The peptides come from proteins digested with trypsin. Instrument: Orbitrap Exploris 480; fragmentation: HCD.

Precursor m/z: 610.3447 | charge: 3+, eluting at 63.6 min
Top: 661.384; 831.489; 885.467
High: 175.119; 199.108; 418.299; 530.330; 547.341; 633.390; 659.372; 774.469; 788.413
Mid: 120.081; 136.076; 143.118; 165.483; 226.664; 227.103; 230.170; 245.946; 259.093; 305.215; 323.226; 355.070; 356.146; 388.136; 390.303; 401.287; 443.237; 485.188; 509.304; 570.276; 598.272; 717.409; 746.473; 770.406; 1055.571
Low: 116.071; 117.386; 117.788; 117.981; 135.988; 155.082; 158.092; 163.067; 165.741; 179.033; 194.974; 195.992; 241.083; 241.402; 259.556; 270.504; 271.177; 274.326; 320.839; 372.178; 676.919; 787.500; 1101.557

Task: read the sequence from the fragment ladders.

Neutral precursor mass: 1828.012 Da, from m/z 610.3447 at charge 3+.

y ions, from the C-terminus, starting at water plus a proton (19.018):
y1 175.119: +156.101 = R
y3 401.287: +226.168 = possibly L/I + L/I
y4 530.330: +129.043 = E
y5 659.372: +129.042 = E
y6 788.413: +129.041 = E
y7 885.467: +97.054 = P
y9 1055.571: +170.104 = possibly A + V, or G + L/I
Between the last y ion and the whole peptide (MH+): 773.45 = a stretch of undetermined residues

b ladder, starting at 1.007 for a proton, read from the N-terminus:
b1 418.299: +417.292 = L/I with the terminal +304.21
b2 547.341: +129.042 = E
b3 661.384: +114.043 = N
b4 774.469: +113.085 = L/I
b5 831.489: +57.020 = G

From b 831.489, y 885.467 and the neutral mass: 113.07 = L/I

The steps fix (+304.21)-LENLGLPEEE[226.168]R, where a mass stands for residues that they leave open. I and L are not distinguished.

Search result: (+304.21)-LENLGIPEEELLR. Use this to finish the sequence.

LL accounts for the 226.168 gap (calc. 226.168).
Peptide mass: 1828.027 Da (calculated).

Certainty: 99%
Identified fragments: 158.092 = y1-NH3, 175.119 = y1, 199.108 = PE-CO internal, 227.103 = PE internal, 241.083 = EE-H2O internal, 259.093 = EE internal, 271.177 = y2-NH3, 305.215 = intact tag, 356.146 = PEE internal, 372.178 = EEL internal, 388.136 = EEE internal, 390.303 = a1, 401.287 = y3, 418.299 = b1, 443.237 = y7 2+, 485.188 = PEEE internal, 530.330 = y4, 547.341 = b2, 598.272 = PEEEL internal, 633.390 = a3, 659.372 = y5, 661.384 = b3, 746.473 = a4, 770.406 = y6-H2O, 774.469 = b4, 788.413 = y6, 831.489 = b5, 885.467 = y7, 1055.571 = y9